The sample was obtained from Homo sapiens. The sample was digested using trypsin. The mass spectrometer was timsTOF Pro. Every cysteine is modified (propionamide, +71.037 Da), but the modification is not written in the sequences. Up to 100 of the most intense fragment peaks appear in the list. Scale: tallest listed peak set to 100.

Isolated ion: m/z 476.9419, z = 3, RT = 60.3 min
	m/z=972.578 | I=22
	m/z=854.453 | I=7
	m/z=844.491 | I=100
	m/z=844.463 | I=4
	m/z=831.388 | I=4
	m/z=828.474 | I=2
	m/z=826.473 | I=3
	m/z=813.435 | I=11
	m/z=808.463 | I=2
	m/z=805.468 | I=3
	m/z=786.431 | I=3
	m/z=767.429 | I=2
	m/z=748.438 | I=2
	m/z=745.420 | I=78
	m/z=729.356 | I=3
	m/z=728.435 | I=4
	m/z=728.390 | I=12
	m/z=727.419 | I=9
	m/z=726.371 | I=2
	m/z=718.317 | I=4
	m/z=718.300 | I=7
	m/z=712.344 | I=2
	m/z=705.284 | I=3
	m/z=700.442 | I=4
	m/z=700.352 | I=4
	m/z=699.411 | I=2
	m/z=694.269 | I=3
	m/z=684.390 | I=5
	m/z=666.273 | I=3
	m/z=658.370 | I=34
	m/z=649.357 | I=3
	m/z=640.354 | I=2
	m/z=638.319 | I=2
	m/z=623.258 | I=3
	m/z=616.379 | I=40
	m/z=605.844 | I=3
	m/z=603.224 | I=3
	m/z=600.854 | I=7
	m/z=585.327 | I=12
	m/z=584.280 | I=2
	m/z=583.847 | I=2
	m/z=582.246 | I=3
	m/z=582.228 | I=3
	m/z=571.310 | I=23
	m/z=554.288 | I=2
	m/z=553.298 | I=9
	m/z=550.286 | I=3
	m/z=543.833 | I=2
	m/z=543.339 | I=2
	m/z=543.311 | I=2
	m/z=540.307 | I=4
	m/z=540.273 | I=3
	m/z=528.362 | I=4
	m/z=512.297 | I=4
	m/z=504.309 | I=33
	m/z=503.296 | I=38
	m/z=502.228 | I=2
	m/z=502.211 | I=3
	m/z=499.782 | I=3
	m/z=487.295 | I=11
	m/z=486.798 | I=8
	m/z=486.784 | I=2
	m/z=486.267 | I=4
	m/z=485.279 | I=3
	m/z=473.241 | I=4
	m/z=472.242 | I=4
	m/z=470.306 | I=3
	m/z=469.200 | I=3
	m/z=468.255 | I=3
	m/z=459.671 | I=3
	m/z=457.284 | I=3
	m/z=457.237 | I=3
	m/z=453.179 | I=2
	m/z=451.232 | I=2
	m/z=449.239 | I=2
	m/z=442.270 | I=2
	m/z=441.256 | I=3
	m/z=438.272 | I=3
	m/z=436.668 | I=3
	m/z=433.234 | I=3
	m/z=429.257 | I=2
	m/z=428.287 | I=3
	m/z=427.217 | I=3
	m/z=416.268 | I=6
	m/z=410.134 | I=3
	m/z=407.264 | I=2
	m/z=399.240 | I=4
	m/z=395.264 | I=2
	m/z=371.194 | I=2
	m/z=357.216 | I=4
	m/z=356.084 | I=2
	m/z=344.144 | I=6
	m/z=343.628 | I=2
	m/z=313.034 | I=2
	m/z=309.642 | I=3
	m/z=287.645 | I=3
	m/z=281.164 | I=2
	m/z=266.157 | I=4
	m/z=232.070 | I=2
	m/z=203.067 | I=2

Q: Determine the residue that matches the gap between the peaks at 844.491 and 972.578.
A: Taking the difference yields 128.087, in agreement with lysine (K), residue mass 128.095.

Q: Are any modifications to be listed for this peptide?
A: None to report.

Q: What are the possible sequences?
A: LDDLKVELSQLR
Est. probability: 0.99

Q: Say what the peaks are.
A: 416.268 = y(3) +QLR, 503.296 = y(4) +S, 616.379 = y(5) +L, 745.420 = y(6) +E, 844.491 = y(7) +V, 972.578 = y(8) +K, 486.798 = y(8)++, 543.339 = y(9)++ +L, 600.854 = y(10)++ +D, 658.370 = y(11)++ +D, 344.144 = b(3) +LDD, 457.237 = b(4) +L, 585.327 = b(5) +K, 684.390 = b(6) +V, 813.435 = b(7) +E, 571.310 = b(10)++ +LSQ, 399.240 = y(3)-NH3, 485.279 = y(4)-H2O, 486.267 = y(4)-NH3, 727.419 = y(6)-H2O, 728.390 = y(6)-NH3, 826.473 = y(7)-H2O, 649.357 = y(11)-H2O++, 357.216 = int. DLK, 442.270 = int. LSQL, 472.242 = int. DDLK

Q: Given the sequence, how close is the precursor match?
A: Computed m/z 476.9401, giving +3.8 ppm error.

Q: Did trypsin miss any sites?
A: The number of missed sites is 1: after K5.

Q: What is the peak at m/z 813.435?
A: m/z 813.435 = b(7); the first 7 residues (LDDLKVE), charge 1+.